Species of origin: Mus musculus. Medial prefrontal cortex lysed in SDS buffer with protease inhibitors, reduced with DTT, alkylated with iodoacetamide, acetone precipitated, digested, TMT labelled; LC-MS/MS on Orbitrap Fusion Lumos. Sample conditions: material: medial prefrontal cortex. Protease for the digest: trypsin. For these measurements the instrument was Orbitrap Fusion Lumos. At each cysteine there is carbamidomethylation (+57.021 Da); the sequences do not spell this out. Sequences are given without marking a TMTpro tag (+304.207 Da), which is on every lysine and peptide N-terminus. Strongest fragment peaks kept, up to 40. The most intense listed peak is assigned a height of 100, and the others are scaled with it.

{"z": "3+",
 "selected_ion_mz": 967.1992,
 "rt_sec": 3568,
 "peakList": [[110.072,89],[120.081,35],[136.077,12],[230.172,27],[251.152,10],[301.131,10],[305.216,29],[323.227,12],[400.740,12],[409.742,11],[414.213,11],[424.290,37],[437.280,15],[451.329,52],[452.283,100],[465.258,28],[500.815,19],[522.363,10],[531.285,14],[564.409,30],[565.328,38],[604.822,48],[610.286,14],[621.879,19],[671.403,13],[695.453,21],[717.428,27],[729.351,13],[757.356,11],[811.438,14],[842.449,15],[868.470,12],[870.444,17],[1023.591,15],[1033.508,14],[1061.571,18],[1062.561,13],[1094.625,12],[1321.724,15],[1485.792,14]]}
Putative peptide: FPPATENFLYHLAAAEQMLK (prob. 0.90)
Modified residues: only the fixed ones
Monoisotopic mass: 2898.5599 Da
Matched intensity: 58%
Backbone bonds with an ion: 10 of 19
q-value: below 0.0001
From protein: DENN domain-containing protein 10 (Dennd10, Q9D8N2)
Residues: 337-356
Species: Mus musculus
Assignments:
y(1) +K 451.329
y(2) +L 564.409
y(3) +M 695.453
y(6) +AEQ 1023.591
y(7) +A 1094.625
b(1) +F 452.283
b(4) +PPA 717.428
b(7) +TEN 1061.571
b(9) +FL 1321.724
b(11)^2 +YH 811.438
a(1) 424.290
internal-HL 251.152
internal-YH 301.131
internal-PPATEN 610.286
immonium H 110.072
immonium F 120.081
immonium Y 136.077
tag ion 305.216